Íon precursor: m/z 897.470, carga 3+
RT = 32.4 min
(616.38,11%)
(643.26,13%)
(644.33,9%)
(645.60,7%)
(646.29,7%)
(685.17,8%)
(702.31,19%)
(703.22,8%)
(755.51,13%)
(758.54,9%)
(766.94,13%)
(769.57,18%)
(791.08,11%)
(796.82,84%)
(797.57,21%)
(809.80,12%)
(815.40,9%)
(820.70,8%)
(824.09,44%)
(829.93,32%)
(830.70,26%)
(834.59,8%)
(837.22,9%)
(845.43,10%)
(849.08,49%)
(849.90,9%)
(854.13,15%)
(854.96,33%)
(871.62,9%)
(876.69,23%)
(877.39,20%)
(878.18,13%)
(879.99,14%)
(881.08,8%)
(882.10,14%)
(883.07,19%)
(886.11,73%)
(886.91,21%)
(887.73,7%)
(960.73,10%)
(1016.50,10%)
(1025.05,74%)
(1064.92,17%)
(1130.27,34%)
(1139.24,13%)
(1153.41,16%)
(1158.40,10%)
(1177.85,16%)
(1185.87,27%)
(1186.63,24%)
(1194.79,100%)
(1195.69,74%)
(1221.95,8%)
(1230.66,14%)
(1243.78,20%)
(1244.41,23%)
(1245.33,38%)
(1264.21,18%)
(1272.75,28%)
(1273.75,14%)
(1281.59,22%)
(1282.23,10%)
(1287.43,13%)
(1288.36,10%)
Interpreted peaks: 646.29 [y6], 1016.50 [y9], 702.31 [y12^2], 766.94 [y13^2], 882.10 [y15^2], 643.26 [b6], 769.57 [b13^2], 1130.27 [b19^2], 1194.79 [b20^2], 796.82 [b20^3], 1244.41 [b21^2], 829.93 [b21^3], 1272.75 [b22^2], 849.08 [b22^3]
Matches: {"NTAKLDRETEELHHDRVTLEVGK": "high, 99%"}
Molecular formula: C113H188N36O40
From protein: Endothelial differentiation-related factor 1 (EDF1, O60869)
Precursor neutral mass: 2689.388 Da

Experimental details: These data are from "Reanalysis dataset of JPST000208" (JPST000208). The sample was obtained from Homo sapiens. Sample conditions: material: cultured cells; health: colorectal cancer; mixed cell lines: SW480 (non-metastatic) and SW620 (metastatic). The sample was digested using trypsin. For these measurements the instrument was LTQ Orbitrap Velos. Fragment tolerance: 0.5 m/z.